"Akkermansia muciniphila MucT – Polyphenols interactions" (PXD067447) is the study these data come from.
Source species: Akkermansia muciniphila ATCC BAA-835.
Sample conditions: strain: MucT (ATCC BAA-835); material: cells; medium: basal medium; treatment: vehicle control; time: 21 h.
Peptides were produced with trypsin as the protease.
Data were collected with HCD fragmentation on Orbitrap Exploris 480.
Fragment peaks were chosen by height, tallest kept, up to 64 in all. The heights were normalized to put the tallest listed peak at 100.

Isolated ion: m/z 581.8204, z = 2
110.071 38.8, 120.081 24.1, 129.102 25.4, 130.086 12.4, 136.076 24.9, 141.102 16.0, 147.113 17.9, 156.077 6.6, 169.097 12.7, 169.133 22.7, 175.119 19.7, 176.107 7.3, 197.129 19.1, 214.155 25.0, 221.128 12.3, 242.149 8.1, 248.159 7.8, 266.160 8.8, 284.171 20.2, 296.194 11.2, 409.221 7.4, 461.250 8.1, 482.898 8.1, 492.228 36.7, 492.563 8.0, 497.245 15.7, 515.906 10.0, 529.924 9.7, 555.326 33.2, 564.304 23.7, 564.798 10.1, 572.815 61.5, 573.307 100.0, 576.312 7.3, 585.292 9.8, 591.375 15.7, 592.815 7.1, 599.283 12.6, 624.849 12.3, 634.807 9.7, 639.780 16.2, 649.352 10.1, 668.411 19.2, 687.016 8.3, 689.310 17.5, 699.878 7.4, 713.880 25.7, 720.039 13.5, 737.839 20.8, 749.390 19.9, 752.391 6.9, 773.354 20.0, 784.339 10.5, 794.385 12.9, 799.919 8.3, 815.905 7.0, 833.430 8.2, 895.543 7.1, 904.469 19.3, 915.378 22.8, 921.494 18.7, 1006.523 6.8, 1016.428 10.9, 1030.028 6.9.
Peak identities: 175.119 y1; 591.375 y4; 921.494 y8; 461.250 y8^2; 242.149 b2; 833.430 y7-NH3; 904.469 y8-NH3; 214.155 a2; 572.815 parent-H2O^2; 573.307 parent-NH3^2; 120.081 imm. F
Top candidate: QIAGSDFLRR
P(correct): 85%
Lower-ranked matches: -
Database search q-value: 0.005 | Organism: Akkermansia muciniphila | Neutral mass: 1161.626 Da | Order not shown by the fragments: Q1-I2, A3-D6, F7-R9